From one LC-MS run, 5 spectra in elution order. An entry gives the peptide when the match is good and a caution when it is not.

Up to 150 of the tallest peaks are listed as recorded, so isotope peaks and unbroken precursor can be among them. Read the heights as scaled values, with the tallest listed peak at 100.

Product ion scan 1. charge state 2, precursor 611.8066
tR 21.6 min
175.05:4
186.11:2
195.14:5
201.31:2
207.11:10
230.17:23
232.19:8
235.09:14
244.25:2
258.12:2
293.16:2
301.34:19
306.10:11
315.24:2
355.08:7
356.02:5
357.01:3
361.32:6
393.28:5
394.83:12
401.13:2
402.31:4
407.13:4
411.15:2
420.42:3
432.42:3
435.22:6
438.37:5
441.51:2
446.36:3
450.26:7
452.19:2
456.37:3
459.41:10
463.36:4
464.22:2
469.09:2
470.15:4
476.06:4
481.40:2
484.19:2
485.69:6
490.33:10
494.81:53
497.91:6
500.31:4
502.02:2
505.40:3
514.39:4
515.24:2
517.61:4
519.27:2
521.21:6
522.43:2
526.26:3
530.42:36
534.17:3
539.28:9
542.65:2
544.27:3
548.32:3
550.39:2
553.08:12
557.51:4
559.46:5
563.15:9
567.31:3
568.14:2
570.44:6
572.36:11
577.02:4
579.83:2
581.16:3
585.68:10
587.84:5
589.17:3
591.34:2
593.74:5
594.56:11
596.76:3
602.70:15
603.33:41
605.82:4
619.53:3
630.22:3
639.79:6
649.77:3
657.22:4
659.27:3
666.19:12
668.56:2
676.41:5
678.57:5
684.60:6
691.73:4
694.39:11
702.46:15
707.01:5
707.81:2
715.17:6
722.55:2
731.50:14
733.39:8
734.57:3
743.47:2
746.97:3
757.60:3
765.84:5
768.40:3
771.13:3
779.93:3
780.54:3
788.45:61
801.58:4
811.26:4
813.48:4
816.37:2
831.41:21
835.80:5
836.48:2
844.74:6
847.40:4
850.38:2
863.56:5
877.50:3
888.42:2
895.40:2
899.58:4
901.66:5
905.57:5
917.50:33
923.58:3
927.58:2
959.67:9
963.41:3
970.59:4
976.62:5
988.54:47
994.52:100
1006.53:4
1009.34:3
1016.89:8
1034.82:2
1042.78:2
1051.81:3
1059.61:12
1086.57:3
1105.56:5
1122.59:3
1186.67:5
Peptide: unidentified

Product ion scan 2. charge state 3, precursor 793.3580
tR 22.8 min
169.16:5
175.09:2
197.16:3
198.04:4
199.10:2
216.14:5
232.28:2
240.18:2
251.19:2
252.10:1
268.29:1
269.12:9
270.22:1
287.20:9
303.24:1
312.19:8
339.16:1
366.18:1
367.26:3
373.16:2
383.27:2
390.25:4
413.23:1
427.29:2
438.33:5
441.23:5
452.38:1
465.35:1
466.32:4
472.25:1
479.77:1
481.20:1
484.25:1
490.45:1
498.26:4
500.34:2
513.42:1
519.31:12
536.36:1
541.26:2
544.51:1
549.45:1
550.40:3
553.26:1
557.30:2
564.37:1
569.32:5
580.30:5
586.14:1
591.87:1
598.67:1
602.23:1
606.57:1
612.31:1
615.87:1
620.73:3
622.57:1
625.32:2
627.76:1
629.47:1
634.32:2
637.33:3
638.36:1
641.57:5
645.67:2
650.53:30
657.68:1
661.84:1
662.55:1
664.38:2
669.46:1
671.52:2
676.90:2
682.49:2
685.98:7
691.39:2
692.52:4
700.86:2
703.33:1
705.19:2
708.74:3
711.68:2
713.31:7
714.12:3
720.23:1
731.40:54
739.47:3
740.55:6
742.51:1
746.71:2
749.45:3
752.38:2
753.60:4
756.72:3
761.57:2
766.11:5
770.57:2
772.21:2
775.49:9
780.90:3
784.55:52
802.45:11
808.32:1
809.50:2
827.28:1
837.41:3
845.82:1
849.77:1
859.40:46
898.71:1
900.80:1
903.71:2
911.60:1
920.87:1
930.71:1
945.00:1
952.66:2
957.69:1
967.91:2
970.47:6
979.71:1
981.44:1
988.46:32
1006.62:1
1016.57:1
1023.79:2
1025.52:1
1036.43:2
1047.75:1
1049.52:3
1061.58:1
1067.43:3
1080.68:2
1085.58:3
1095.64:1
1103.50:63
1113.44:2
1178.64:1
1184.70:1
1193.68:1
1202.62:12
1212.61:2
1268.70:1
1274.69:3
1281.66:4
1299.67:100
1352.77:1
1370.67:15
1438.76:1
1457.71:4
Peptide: none found

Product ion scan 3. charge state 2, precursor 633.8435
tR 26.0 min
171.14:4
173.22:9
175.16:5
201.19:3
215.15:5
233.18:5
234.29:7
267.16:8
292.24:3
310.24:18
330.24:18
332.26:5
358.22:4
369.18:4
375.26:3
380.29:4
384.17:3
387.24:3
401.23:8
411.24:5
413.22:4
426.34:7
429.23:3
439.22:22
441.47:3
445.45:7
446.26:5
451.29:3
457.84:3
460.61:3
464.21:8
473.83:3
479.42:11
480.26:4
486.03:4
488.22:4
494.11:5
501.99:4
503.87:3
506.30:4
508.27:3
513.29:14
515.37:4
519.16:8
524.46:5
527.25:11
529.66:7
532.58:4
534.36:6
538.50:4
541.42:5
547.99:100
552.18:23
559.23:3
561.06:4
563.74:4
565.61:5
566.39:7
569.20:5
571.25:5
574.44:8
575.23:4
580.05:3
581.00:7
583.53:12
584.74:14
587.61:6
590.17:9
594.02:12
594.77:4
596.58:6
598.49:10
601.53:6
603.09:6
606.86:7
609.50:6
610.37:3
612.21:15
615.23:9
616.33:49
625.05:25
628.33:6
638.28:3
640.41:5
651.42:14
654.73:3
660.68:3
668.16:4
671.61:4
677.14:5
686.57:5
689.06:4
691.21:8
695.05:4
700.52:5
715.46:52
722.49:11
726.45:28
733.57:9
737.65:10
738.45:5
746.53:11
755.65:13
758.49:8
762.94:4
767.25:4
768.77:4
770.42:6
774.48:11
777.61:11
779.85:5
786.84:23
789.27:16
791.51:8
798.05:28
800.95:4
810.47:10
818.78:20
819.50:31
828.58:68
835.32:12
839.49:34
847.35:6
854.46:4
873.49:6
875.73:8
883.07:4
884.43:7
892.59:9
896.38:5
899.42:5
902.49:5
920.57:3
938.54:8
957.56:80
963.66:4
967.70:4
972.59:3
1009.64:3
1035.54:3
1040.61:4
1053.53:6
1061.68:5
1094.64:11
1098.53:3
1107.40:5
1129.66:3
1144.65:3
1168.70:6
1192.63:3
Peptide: TAHEVVALAAER
Match confidence: 95%
Explained peaks:
175.16: y1
375.26: y3
828.58: y8
957.56: y9
479.42: y9^2+
1094.64: y10
547.99: y10^2+
583.53: y11^2+
173.22: b2
310.24: b3
439.22: b4
892.59: b9
963.66: b10
810.47: y8-18
292.24: b3-18
625.05: precursor-18^2+

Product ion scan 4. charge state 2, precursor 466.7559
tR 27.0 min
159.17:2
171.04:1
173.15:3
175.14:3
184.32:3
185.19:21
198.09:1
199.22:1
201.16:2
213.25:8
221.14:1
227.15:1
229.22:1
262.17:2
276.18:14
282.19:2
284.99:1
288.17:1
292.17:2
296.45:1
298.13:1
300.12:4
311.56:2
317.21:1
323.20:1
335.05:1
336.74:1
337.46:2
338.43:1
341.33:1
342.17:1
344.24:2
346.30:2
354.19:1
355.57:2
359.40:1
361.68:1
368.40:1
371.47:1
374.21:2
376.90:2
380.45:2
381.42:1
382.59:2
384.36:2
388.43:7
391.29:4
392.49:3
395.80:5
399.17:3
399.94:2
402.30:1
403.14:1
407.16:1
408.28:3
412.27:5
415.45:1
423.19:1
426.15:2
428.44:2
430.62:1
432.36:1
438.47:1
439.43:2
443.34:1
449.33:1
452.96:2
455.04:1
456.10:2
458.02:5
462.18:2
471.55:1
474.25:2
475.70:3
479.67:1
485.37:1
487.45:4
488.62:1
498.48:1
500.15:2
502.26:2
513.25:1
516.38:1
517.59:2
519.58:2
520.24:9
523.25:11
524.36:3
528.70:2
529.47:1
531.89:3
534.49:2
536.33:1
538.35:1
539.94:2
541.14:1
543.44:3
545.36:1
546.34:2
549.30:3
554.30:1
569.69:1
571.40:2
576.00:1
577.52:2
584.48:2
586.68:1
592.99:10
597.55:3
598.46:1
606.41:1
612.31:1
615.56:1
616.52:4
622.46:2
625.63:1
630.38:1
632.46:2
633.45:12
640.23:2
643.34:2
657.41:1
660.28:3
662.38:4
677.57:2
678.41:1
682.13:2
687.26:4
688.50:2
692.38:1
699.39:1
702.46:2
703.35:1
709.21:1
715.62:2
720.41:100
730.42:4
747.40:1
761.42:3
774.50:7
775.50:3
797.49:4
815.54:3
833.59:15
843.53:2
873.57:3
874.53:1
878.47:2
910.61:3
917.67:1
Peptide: VISIEDTR
Match confidence: 95%
Explained peaks:
175.14: y1
276.18: y2
391.29: y3
520.24: y4
633.45: y5
720.41: y6
833.59: y7
213.25: b2
300.12: b3
815.54: y7-18
185.19: a2

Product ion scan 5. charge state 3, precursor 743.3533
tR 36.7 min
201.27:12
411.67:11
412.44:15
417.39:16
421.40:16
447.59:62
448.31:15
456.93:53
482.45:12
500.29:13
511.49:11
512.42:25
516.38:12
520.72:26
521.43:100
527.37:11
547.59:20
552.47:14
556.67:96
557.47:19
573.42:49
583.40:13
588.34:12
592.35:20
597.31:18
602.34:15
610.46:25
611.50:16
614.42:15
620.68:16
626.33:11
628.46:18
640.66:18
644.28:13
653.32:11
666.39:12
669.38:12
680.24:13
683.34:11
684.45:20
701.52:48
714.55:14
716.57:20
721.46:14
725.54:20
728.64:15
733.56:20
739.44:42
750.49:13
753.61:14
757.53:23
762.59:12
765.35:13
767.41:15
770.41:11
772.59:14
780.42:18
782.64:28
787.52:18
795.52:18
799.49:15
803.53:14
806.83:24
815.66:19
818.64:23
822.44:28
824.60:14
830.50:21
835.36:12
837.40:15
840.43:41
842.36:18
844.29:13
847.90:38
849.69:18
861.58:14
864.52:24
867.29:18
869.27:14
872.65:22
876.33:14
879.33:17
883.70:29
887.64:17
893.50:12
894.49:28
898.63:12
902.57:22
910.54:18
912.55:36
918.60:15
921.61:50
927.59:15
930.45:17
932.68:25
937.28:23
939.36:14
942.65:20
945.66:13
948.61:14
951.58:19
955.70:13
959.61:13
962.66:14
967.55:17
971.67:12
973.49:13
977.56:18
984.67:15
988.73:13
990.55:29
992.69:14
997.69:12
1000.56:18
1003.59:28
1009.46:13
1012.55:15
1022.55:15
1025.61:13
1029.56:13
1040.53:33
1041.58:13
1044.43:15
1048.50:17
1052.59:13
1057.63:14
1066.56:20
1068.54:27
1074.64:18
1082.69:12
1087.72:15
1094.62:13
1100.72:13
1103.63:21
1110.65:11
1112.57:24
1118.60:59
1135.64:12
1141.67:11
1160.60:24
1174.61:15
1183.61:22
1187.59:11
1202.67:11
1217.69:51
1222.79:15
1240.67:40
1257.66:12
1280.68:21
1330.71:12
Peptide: LGAVWSSC[Carbamidomethyl]SPDFGYQGVLER
Match confidence: 95%
Explained peaks:
417.39: y3
516.38: y4
573.42: y5
701.52: y6
864.52: y7
921.61: y8
1183.61: y10
592.35: y10^2+
1280.68: y11
1029.56: y18^2+
527.37: b5
614.42: b6
861.58: b8
948.61: b9
1160.60: b11
847.90: b16-18^2+
684.45: y12^2+ or y6-17

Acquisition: Sample conditions: run type: fraction series; organism: Candidatus Nanohaloarchaeum antarcticus with Halorubrum lacusprofundi (enrichment co-culture); material: cells (whole cell protein extract); extract: SDS-PAGE gel slice, in-gel trypsin digest; fraction: gel slice 52-95 kDa. Enzymatic digestion was performed using trypsin. Which instrument? Orbitrap Fusion Lumos. Fragment m/z values are accurate only to about 0.5.